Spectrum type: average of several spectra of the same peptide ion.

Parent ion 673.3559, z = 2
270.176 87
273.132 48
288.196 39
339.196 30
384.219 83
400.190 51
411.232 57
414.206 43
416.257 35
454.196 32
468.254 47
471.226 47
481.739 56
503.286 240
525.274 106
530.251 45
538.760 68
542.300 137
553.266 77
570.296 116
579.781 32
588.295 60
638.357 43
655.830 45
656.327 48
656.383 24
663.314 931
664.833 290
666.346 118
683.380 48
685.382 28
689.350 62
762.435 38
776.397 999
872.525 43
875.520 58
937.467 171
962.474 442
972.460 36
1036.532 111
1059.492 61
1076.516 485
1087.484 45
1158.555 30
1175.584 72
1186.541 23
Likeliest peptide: GLVNWLC[Carbamidomethyl]SQLR - very strong
PTMs: carbamidomethylation on C7
Elemental formula: C59H96N18O16S
Theoretical neutral mass: 1344.6972 Da
Order not fixed by the main ion series: G1-L2, L10-R11
Peaks accounted for:
b3: 270.18
y2: 288.20
b4: 384.22
internal-VNW: 400.19
internal-NWL: 414.21
y3: 416.26
y7^2: 481.74
y4: 503.29
y8-NH3^2: 530.25
y8^2: 538.76
a5: 542.30
b5-NH3: 553.27
b5: 570.30
y9-NH3^2: 579.78
y9^2: 588.30
y5: 663.31
precursor-NH3^2: 664.83
b6-NH3: 666.35
b6: 683.38
y6: 776.40
y7: 962.47
y8-NH3: 1059.49
y8: 1076.52
y9-NH3: 1158.56
y9: 1175.58

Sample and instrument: Species sampled: Zea mays. The peptide ions were fragmented by CID.